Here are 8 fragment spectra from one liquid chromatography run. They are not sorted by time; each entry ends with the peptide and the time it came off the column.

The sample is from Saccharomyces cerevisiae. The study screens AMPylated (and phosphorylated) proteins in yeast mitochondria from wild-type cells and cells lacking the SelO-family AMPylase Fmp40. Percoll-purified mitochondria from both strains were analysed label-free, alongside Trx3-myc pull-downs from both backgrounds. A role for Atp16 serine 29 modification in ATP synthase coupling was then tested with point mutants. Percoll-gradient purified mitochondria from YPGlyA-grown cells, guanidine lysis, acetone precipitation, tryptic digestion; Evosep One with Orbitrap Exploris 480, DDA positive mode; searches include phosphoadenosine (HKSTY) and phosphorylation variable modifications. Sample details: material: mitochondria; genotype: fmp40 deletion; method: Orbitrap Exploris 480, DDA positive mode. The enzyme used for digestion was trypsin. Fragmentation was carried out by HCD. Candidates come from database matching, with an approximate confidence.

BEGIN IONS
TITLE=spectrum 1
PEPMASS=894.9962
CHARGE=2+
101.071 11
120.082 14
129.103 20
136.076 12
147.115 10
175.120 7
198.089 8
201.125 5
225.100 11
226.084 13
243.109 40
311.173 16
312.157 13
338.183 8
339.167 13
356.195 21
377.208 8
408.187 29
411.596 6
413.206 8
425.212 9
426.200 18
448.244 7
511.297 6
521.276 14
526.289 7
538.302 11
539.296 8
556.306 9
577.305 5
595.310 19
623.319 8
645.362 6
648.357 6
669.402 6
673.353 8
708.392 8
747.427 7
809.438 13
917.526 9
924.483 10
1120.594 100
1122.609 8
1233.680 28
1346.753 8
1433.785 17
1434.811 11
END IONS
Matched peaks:
147.115,y1 +K
377.208,y3 +TE
448.244,y4 +A
595.310,y5 +F
708.392,y6 +L
809.438,y7 +T
924.483,y8 +D
1120.594,y10 +PV
1233.680,y11 +L
1346.753,y12 +L
1433.785,y13 +S
243.109,b2 +QN
356.195,b3 +I
556.306,b5 +SL
669.402,b6 +L
129.103,y1-H2O
577.305,y5-H2O
225.100,b2-H2O
226.084,b2-NH3
338.183,b3-H2O
339.167,b3-NH3
425.212,b4-H2O
426.200,b4-NH3
538.302,b5-H2O
101.071,a1
201.125,int. IS
312.157,int. PVD
413.206,int. PVDT
526.289,int. PVDTL
120.082,Imm-F
Potential peptides:
1. QNISLLPVDTLFATEK	99%
Elution time: 83.9 minutes

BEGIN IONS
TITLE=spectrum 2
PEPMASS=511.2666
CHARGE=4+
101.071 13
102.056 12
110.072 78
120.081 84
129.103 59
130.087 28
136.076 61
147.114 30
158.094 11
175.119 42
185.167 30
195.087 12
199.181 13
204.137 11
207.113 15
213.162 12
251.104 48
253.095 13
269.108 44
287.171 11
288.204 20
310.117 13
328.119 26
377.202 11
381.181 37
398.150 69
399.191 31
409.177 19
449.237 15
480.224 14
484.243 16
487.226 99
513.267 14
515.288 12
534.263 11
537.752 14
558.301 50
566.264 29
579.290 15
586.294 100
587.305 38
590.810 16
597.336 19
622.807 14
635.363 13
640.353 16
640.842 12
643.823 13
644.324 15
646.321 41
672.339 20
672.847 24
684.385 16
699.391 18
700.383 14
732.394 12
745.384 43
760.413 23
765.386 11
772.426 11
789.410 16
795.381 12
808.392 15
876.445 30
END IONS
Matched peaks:
147.114,y1 +K
204.137,y2 +G
480.224,y4 +EM[Oxidation]
579.290,y5 +V
765.386,y7 +SV
537.752,y10^2 +HDG
566.264,y11^2 +G
622.807,y12^2 +L
672.339,y13^2 +V
487.226,b4
586.294,b5 +V
699.391,b6 +I
732.394,b14^2
129.103,y1-H2O
130.087,y1-NH3
287.171,y3-CH4SO
515.288,y5-CH4SO
534.263,y11-CH4SO^2
590.810,y12-CH4SO^2
558.301,a5
310.117,int. GHD
102.056,Imm-E
110.072,Imm-H
672.847,y13^2+i
Potential peptides:
1. RSENVIVLGHDGSVVEM[Oxidation]GK	99%
Elution time: 26.4 minutes

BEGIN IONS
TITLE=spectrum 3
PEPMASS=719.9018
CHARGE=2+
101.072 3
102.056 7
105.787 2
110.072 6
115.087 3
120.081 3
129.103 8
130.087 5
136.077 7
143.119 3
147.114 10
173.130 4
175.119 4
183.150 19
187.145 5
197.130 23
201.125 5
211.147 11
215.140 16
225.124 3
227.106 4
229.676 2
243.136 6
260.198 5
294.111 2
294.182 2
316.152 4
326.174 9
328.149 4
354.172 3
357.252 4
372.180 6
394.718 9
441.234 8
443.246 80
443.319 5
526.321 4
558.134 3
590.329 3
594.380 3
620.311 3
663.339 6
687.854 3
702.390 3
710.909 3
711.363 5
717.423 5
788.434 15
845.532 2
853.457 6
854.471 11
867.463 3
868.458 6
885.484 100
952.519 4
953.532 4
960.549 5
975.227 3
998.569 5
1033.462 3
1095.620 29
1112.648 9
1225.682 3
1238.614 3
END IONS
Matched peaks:
175.119,y1 +R
590.329,y5
788.434,y7 +PT
394.718,y7^2
885.484,y8 +P
443.246,y8^2
998.569,y9 +I
1095.620,y10 +P
215.140,b2 +IT
441.234,b4 +EP
868.458,y8-NH3
197.130,b2-H2O
326.174,b3-H2O
187.145,a2
183.150,int. PI-CO
211.147,int. PI
227.106,int. EP
102.056,Imm-E
Potential peptides:
1. ITEPIPPTTSNLR	99%
Elution time: 33.1 minutes

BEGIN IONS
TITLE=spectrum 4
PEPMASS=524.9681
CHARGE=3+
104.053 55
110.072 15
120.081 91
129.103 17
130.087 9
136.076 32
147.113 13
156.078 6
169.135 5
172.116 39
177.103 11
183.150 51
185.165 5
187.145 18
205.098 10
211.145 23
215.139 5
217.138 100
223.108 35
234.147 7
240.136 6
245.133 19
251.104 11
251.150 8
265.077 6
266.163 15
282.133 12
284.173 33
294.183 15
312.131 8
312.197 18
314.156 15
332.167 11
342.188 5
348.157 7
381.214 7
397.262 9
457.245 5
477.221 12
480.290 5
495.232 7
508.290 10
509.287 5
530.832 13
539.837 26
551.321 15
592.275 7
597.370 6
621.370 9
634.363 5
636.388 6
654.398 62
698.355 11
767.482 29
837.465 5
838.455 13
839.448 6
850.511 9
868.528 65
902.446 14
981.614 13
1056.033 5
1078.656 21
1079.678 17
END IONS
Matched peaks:
147.113,y1 +K
284.173,y2 +H
397.262,y3 +L
597.370,y5 +SL
654.398,y6 +G
767.482,y7 +I
868.528,y8 +T
981.614,y9 +I
1078.656,y10 +P
539.837,y10^2
621.370,y11^2 +Y
245.133,b2 +ML
332.167,b3 +S
495.232,b4 +Y
129.103,y1-H2O
130.087,y1-NH3
266.163,y2-H2O
636.388,y6-H2O
850.511,y8-H2O
530.832,y10-H2O^2
314.156,b3-H2O
477.221,b4-H2O
217.138,a2
183.150,int. PI-CO
187.145,int. IT-CO
211.145,int. PI
215.139,int. IT
223.108,int. SY-CO
251.104,int. SY
251.150,int. LH
348.157,int. SYP
104.053,Imm-M
110.072,Imm-H
136.076,Imm-Y
Potential peptides:
1. MLSYPITIGSLLHK	99%
Elution time: 69.5 minutes

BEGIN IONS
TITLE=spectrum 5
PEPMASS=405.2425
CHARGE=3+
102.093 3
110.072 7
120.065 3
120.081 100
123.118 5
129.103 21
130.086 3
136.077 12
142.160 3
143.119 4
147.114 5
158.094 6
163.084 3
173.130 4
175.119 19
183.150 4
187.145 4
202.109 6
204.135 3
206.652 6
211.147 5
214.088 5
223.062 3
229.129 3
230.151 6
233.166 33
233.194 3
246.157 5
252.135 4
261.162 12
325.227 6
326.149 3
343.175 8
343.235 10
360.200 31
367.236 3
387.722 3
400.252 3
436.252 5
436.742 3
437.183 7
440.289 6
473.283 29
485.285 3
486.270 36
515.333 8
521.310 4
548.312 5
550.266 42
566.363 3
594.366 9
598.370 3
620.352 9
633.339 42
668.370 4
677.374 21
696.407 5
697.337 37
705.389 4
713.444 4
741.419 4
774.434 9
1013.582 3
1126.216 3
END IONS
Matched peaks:
175.119,y1 +R
246.157,y2 +A
360.200,y3 +N
473.283,y4 +I
620.352,y5 +F
677.374,y6 +G
774.434,y7 +P
387.722,y7^2
230.151,b2 +TK
343.235,b3 +L
440.289,b4 +P
594.366,b6 +PG
158.094,y1-NH3
229.129,y2-NH3
343.175,y3-NH3
325.227,b3-H2O
183.150,int. LP-CO
211.147,int. LP
233.166,int. FI-CO
252.135,int. PPG
261.162,int. FI
120.081,Imm-F
Potential peptides:
1. TKLPPGFINAR	99%
Elution time: 29.7 minutes

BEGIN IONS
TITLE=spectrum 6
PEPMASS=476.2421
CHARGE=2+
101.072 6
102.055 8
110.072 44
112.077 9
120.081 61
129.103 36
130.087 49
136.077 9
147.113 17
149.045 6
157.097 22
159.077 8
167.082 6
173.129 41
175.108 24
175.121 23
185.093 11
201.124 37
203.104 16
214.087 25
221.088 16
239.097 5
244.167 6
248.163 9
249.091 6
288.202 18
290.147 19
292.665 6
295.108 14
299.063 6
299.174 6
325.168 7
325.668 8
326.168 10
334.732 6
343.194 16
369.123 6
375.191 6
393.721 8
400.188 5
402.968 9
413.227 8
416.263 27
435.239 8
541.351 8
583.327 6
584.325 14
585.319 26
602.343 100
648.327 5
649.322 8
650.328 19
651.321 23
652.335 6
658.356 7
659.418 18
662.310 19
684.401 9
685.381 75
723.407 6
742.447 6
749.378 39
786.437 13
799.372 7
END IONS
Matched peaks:
175.121,y1 +R
288.202,y2 +I
416.263,y3 +Q
602.343,y4 +W
749.378,y5 +M[Oxidation]
375.191,y5^2
203.104,b2 +TT
585.319,y4-NH3
685.381,y5-CH4SO
343.194,y5-CH4SO^2
185.093,b2-H2O
175.108,a2
101.072,Imm-Q
Potential peptides:
1. TTM[Oxidation]WQIR	99%
Elution time: 29.1 minutes

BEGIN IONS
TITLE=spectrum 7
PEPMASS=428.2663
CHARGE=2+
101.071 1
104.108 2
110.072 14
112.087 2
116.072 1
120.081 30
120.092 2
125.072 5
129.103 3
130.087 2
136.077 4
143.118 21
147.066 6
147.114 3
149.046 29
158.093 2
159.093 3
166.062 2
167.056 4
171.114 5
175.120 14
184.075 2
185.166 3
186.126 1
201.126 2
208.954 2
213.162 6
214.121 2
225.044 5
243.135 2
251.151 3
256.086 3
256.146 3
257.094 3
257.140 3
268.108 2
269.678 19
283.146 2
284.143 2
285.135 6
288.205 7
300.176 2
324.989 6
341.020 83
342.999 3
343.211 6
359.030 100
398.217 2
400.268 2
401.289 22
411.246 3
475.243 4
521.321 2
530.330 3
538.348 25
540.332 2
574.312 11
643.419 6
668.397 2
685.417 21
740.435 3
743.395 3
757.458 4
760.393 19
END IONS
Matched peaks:
175.120,y1 +R
288.205,y2 +L
401.289,y3 +L
538.348,y4 +H
269.678,y4^2
685.417,y5 +F
343.211,y5^2
171.114,b2 +GL
158.093,y1-NH3
521.321,y4-NH3
668.397,y5-NH3
143.118,a2
398.217,int. LFH
110.072,Imm-H
112.087,Imm-R-NH3
120.081,Imm-F
Potential peptides:
1. GLFHLLR	99%
Elution time: 46.6 minutes

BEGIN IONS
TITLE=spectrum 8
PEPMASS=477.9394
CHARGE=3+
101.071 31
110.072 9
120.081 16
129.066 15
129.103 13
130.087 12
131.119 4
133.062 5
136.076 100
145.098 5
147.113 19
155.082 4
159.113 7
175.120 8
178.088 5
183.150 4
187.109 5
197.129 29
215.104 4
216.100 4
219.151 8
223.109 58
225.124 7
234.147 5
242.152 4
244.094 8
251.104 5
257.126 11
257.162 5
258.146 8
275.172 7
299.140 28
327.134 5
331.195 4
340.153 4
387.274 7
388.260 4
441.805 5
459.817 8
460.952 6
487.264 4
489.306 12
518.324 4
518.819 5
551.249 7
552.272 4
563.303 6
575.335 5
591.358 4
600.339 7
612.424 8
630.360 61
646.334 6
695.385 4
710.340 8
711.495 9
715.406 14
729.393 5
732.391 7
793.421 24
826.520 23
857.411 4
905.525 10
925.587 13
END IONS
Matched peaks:
147.113,y1 +K
612.424,y5
711.495,y6 +V
826.520,y7 +D
925.587,y8 +V
591.358,y11^2 +GAQ
251.104,b2 +SY
129.103,y1-H2O
130.087,y1-NH3
518.324,y9-H2O^2
518.819,y9-NH3^2
223.109,a2
257.126,int. GAQ
101.071,Imm-Q
136.076,Imm-Y
Potential peptides:
1. SYGAQVDVVRPLK	99%
Elution time: 29.6 minutes